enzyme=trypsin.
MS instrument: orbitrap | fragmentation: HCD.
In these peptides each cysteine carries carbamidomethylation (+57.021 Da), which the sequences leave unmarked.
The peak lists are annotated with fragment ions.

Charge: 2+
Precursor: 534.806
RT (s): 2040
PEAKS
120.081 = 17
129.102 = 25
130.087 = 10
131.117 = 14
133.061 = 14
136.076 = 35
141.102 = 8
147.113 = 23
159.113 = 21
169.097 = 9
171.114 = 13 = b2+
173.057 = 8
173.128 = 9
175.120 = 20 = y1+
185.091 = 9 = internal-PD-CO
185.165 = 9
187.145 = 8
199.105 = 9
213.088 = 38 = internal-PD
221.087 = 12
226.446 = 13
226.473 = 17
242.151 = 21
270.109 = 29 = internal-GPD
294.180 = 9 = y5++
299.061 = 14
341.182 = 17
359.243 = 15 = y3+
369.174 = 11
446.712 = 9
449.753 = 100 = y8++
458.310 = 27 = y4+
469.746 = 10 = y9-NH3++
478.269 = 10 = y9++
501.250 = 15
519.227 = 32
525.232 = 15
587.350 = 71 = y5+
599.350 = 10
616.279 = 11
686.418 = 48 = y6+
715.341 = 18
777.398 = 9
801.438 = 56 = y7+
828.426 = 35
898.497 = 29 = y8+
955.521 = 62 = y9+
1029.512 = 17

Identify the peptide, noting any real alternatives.
IGPDVEVLAR (confident)

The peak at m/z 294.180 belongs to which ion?
The signal at m/z 294.180 is annotated y5++: the last 5 residues (EVLAR), charge 2+.